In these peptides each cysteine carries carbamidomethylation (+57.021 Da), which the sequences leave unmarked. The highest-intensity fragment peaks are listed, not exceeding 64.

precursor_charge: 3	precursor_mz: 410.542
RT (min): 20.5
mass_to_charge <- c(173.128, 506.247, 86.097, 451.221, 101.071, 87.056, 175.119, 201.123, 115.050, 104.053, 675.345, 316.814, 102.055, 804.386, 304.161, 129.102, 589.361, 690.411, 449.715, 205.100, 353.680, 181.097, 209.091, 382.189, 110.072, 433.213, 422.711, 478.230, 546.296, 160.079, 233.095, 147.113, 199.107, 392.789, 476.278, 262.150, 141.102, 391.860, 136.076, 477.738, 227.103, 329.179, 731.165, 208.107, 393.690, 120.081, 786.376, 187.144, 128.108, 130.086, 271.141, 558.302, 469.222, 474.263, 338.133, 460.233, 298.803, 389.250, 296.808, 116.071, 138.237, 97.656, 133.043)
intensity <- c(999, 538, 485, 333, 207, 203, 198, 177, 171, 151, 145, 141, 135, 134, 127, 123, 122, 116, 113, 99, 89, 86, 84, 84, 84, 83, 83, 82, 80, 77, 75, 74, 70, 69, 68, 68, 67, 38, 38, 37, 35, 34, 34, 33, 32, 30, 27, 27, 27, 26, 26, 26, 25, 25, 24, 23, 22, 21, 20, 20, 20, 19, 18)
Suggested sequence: SIQPEEK[GG]ER (0.99)
PTMs: a diglycine remnant of ubiquitin on K7
Monoisotopic mass: 1228.6048 Da
Matched intensity: 57%
Backbone bonds with an ion: 7 of 8
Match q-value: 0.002
From protein: L-aminoadipate-semialdehyde dehydrogenase-phosphopantetheinyl transferase (Aasdhppt, Q9CQF6)
Residues: 39-47
Order taken from the database: S1-I2
Marked peaks: a2 (173.128); y7-H2O^2 (506.247); imm(L/I) (86.097); y6^2 (451.221); imm(Q) (101.071); y1 (175.119); b2 (201.123); y4 (675.345); imm(E) (102.055); y5 (804.386); y2 (304.161); int. PE-H2O (209.091); y3 (546.296); int. PE-CO (199.107); int. PE (227.103); b3 (329.179); y5-H2O^2 (393.690); y5-H2O (786.376)

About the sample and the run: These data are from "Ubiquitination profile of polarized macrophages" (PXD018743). Source species: Mus musculus. Sample conditions: material: macrophages; treatment: vehicle (PBS); extract: K-ε-GG ubiquitin remnant peptide enrichment. The protease here was trypsin. Instrument: Q Exactive, HCD.